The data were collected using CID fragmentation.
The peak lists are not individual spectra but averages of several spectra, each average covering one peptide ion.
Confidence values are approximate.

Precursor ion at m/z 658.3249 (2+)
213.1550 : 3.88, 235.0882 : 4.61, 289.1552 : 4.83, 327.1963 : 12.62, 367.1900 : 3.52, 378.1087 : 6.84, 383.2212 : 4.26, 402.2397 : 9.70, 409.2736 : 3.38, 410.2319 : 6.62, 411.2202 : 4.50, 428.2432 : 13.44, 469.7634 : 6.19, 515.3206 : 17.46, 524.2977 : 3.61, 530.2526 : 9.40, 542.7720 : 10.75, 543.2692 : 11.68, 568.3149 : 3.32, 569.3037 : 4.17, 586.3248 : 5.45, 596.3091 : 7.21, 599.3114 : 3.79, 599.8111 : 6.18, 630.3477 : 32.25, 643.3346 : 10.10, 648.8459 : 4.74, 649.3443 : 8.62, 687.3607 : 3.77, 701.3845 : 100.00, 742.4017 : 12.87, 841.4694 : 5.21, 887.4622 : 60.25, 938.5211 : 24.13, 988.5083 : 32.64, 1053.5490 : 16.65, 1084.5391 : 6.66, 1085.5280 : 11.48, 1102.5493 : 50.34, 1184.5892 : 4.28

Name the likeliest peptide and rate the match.
MMDPVVLYYGK
ID confidence: 0.99

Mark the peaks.
938.5211 y8
1053.5490 y9
742.4017 y6
643.3346 y5
530.2526 y4
378.1087 b3
469.7634 y8(2+)
841.4694 y7
235.0882 a2
411.2202 internal-DPVV
1184.5892 y10
367.1900 y3
409.2736 internal-PVVL

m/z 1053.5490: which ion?
m/z 1053.5490: y9, the last 9 residues (DPVVLYYGK), charge 1+.

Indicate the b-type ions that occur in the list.
b3.

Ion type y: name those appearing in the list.
y3, y4, y5, y6, y7, y8, y9 and y10.